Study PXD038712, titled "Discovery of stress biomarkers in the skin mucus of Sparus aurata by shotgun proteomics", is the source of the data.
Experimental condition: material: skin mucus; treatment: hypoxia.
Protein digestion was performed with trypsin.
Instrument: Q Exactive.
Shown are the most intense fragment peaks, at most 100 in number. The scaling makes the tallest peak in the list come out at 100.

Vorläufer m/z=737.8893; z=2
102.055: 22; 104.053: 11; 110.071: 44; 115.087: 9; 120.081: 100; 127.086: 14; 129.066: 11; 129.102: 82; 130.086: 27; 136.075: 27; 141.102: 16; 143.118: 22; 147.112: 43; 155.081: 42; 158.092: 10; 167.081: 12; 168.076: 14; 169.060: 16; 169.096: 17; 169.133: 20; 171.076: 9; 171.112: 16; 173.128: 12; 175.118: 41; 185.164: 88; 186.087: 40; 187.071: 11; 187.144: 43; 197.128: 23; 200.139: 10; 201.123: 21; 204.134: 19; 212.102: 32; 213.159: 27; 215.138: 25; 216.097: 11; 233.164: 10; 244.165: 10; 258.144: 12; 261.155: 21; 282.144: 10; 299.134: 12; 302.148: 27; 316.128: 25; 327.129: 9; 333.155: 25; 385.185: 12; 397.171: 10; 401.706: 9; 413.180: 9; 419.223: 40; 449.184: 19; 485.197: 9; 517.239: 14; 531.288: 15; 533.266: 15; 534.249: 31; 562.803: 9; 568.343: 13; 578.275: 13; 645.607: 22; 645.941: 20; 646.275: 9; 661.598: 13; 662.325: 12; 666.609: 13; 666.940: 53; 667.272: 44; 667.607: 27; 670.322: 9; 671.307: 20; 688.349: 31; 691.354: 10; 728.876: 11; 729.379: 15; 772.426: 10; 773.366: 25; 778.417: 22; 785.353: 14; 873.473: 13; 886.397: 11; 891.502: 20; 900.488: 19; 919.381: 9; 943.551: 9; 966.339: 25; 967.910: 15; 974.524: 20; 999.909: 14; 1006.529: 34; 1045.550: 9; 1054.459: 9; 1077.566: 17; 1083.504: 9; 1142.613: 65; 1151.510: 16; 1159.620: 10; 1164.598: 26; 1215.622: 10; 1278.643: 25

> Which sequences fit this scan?
QGFPATTLQDIQR
ID confidence: confident, 99%
Could also be: none

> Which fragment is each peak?
  120.081 immonium F
  1142.613 y10+
  175.118 y1+
  186.087 b2+
  302.148 internal GFP
  333.155 b3+
  316.128 b3-NH3+
  974.524 y8+
  169.060 b2-NH3+
  729.379 parent-H2O++ isotope
  531.288 y4+
  168.076 b2-H2O+
  873.473 y7+
  728.876 parent-H2O++
  772.426 y6+
  158.092 a2+
  413.180 b4-NH3+
  562.803 y10-H2O++

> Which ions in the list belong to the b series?
b2 and b3.